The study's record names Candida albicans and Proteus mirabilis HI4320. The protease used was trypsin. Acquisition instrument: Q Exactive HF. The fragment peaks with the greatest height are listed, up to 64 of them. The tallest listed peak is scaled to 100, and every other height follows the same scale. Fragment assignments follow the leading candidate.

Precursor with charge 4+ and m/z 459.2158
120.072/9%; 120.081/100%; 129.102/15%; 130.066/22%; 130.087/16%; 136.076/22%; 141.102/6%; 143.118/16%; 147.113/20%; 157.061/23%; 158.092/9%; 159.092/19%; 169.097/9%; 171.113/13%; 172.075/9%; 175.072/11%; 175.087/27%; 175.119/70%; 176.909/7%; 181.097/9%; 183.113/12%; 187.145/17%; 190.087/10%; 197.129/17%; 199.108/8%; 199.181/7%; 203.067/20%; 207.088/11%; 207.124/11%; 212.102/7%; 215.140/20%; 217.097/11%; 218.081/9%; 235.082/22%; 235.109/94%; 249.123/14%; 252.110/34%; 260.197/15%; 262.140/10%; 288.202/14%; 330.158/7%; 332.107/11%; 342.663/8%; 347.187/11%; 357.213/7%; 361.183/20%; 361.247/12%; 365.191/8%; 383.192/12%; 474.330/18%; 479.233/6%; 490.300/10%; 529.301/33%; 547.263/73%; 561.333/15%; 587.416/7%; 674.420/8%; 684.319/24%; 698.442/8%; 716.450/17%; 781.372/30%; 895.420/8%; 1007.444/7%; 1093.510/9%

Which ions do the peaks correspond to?
175.119: y1 +R, 361.183: y3 +AD, 181.097: y3^2+, 547.263: y4 +W, 684.319: y5 +H, 342.663: y5^2+, 781.372: y6 +P, 895.420: y7 +N, 1093.510: y9 +PT, 158.092: y1-17, 235.109: a2, 171.113: int(PT-28), 199.108: int(PT), 212.102: int(NP), 252.110: int(NH), 365.191: int(LNH), 479.233: int(LNHN), 120.081: imm F, 159.092: imm W

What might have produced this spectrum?
  DFLNHNPTNPHWADR [confident, 99%]

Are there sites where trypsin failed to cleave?
No, none.